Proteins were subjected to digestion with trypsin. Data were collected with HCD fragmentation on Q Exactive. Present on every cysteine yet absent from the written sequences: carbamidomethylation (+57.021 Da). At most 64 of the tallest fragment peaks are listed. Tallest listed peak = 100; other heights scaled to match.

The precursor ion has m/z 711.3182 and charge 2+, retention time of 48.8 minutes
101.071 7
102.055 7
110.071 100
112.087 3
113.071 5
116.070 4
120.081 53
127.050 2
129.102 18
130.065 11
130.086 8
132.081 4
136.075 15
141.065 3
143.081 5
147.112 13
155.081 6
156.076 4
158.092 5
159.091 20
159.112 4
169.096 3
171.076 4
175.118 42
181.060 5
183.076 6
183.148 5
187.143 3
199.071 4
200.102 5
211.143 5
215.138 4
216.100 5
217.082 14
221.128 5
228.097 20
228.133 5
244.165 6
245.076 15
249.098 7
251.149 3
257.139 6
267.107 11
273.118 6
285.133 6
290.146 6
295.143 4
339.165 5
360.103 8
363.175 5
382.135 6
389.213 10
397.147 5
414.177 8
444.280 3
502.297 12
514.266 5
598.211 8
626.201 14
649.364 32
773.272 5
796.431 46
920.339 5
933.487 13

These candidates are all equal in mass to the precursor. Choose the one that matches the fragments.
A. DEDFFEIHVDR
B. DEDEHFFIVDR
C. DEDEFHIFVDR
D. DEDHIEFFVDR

Final answer: B, DEDEHFFIVDR.

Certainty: very strong, 99%
Fragment matches: y1 at 175.118, y2 at 290.146, y3 at 389.213, y4 at 502.297, y5 at 649.364, y6 at 796.431, y7 at 933.487, b2 at 245.076, b3 at 360.103, b5 at 626.201, b6 at 773.272, b7 at 920.339, y1-NH3 at 158.092, y2-NH3 at 273.118, a2 at 217.082, a5 at 598.211, int(EH-H2O) at 249.098, int(HF-CO) at 257.139, int(EH) at 267.107, int(HF) at 285.133, int(FF) at 295.143, int(DEH) at 382.135, int(EHF) at 414.177, immonium E at 102.055, immonium H at 110.071, immonium R-NH3 at 112.087, immonium F at 120.081